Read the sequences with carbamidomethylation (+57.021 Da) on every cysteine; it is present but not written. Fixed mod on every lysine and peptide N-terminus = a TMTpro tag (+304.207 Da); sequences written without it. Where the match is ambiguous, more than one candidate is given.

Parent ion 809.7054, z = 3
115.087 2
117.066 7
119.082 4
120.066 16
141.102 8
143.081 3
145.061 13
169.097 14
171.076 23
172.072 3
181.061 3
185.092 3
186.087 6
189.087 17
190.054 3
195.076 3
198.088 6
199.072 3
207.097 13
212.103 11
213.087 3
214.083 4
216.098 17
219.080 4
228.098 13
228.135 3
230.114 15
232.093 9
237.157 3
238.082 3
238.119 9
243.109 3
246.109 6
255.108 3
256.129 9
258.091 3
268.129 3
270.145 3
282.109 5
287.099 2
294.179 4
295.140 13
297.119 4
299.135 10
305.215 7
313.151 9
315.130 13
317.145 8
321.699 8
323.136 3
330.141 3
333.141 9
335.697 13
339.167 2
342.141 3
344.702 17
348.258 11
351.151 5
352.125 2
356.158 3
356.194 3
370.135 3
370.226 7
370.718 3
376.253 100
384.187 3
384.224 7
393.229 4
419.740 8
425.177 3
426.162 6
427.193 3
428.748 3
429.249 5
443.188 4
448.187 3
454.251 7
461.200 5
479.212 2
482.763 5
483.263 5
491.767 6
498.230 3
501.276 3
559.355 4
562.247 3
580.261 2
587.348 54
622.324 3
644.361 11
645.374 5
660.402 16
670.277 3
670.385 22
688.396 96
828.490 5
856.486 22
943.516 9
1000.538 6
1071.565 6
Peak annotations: y1 +T at 120.066, y2 +S at 207.097, y4 +SG at 351.151, y5 +Q at 479.212, y6 +T at 580.261, b1 +A at 376.253, b3 +PN at 587.348, b4 +T at 688.396, b6 +PA at 856.486, b7 +S at 943.516, b8 +G at 1000.538, b9 +A at 1071.565, y2-H2O at 189.087, y3-H2O at 246.109, y4-H2O at 333.141, y5-H2O at 461.200, y6-H2O at 562.247, b4-H2O at 670.385, a1 at 348.258, a3 at 559.355, a4 at 660.402, a6 at 828.490, internal SG-CO at 117.066, internal PA-CO at 141.102, internal SG at 145.061, internal PA at 169.097, internal NG at 172.072, internal AN at 186.087, internal NT-H2O at 198.088, internal PN at 212.103, internal SGS-H2O at 214.083, internal NT at 216.098, internal SM at 219.080, internal QT at 230.114, internal SGS at 232.093, internal PAS-H2O at 238.119, internal GAN at 243.109, internal PAS at 256.129, internal TPA at 270.145, internal NGD at 287.099, internal PNT-H2O at 295.140, internal SQT-H2O at 299.135, internal PNT at 313.151, internal SQT at 317.145, internal SGAN at 330.141, internal NTPA at 384.187, internal MSQT at 448.187, internal PASGAN at 498.230, cleaved tag at 305.215
Candidates, best first: {"APNTPASGANGDGSMSQTQSGST": "99%"}
Chemical formula: C89[13C]7H156N28[15N]2O41S
Calculated monoisotopic mass: 2426.0940 Da
Precursor mass error: +0.1 ppm
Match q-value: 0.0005
Protein match: Protease 1 (P15636)
Residues: 287-309
Measured neutral mass: 2426.094 Da
Order taken from the database: P2-N3, P5-A6, N10-Q17, S20-G21

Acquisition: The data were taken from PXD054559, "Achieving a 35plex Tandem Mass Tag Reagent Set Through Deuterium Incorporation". Sample organism: Homo sapiens. Conditions of this sample: material: cells. Digestion was done with trypsin. Fragmentation was done with HCD.